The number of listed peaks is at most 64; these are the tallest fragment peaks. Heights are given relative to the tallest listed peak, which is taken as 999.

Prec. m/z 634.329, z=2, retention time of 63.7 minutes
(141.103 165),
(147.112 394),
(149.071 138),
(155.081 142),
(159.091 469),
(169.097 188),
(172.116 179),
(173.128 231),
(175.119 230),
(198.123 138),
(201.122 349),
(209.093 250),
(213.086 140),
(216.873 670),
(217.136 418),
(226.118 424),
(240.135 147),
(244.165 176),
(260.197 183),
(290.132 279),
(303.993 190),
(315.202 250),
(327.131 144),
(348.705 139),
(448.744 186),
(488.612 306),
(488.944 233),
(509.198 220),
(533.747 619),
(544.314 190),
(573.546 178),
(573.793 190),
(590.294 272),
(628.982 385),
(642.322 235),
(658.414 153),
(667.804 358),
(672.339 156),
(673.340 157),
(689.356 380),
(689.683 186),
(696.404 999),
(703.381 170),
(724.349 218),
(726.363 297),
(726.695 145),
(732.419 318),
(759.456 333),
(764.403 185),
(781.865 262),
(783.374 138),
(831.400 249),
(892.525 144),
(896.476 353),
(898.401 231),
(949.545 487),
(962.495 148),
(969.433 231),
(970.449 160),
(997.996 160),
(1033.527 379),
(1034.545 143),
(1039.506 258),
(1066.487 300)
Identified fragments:
147.112 y1+
260.197 y2+
658.414 y6+
759.456 y7+
209.093 b2+
509.198 b5+
Proposed sequence: (pyro)-QPGNETADIVLK - very likely
Molecular formula: C55H90N14O20
Intensity explained: 9%
Bonds covered: 5 of 11
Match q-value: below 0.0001
Residues whose order the peaks leave open: Q1-P2, G3-E5, A7-V10

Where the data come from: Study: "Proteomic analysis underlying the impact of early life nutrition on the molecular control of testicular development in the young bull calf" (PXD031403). Sample: Bos taurus. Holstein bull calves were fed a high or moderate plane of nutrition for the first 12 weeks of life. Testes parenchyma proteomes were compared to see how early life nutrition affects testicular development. Testis tissue homogenized, digested with PreOmics iST kit; label-free DDA on Q Exactive HF-X with M-Class UPLC, C18 column, 85 min gradient. The sample: material: testes parenchyma. Protein cleavage by trypsin. The method of fragmentation was HCD.